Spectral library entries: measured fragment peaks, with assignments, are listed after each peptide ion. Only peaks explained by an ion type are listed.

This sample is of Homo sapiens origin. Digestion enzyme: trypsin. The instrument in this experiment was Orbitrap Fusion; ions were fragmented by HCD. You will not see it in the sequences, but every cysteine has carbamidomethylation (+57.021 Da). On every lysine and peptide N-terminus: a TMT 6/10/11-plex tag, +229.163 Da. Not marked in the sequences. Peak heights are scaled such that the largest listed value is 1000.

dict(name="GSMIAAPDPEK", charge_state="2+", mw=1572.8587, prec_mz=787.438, peaks=[(230.170, 174, "intact tag"), (287.191, 25, "b1"), (346.229, 20, "a2"), (374.223, 54, "b2"), (376.275, 181, "y1"), (477.269, 51, "a3"), (505.264, 183, "b3"), (505.317, 18, "y2"), (584.362, 15, "y3-H2O"), (590.355, 64, "a4"), (602.371, 1000, "y3"), (618.348, 214, "b4"), (661.390, 28, "a5"), (689.386, 316, "b5"), (717.398, 20, "y4"), (732.429, 40, "a6"), (760.423, 333, "b6"), (778.435, 30, "p-H2O++"), (814.452, 229, "y5"), (885.489, 94, "y6"), (956.526, 92, "y7"), (972.503, 516, "b8"), (1069.611, 31, "y8"), (1198.597, 26, "b10"), (1200.656, 10, "y9"), (1287.689, 12, "y10")])
Probability: 99%